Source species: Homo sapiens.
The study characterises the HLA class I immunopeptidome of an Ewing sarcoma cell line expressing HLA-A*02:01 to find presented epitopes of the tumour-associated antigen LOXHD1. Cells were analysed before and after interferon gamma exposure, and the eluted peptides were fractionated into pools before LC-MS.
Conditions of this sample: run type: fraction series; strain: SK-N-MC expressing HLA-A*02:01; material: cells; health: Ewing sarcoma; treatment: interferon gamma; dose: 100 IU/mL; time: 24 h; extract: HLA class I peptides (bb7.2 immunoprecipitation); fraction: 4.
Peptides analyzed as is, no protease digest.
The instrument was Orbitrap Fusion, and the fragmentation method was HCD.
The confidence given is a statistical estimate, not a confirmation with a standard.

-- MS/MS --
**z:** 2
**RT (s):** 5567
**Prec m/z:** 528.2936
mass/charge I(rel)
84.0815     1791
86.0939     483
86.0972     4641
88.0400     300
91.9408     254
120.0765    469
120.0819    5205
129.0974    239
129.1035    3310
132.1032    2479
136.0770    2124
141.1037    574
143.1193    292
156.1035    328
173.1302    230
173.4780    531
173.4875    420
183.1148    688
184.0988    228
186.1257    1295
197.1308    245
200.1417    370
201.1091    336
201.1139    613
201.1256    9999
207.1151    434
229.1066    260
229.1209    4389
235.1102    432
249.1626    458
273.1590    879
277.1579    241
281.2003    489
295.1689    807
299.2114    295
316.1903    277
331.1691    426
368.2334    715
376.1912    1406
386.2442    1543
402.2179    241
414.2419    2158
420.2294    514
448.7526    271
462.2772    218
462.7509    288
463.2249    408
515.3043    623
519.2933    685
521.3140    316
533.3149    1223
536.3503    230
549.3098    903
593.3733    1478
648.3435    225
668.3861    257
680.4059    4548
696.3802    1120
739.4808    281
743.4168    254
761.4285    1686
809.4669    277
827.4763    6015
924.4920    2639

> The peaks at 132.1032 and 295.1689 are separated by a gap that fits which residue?
The residue mass of tyrosine (Y) is 163.0633, which matches the gap of 163.0657.

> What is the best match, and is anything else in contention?
DLFSGKLYL [0.99]

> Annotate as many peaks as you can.
y1 +L 132.1032; y2 +Y 295.1689; y4 +KL 536.3503; y5 +G 593.3733; y6 +S 680.4059; y7 +F 827.4763; y7^2+ 414.2419; b2 +DL 229.1209; b3 +F 376.1912; b4 +S 463.2249; b6 +GK 648.3435; b7 +L 761.4285; b8 +Y 924.4920; b8^2+ 462.7509; y2-H2O 277.1579; y7-H2O 809.4669; b7-H2O 743.4168; a1 88.0400; a2 201.1256; p-H2O^2+ 519.2933; internal GK 186.1257; internal FS-CO 207.1151; internal FS 235.1102; internal SGK 273.1590; internal GKL 299.2114; internal SGKL 386.2442; internal FSGK 420.2294; internal GKLY 462.2772; immonium K-NH3 84.0815; immonium L/I 86.0972; immonium F 120.0819; immonium Y 136.0770

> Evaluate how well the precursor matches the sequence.
m/z calculated: 528.2922. Resulting error: +2.6 ppm.

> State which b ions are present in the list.
b2, b3, b4, b6, b7 and b8.

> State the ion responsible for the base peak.
What appears at m/z 201.1256 is a2, namely the first 2 residues (DL), charge 1+, minus CO.

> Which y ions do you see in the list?
y1, y2, y4, y5, y6 and y7.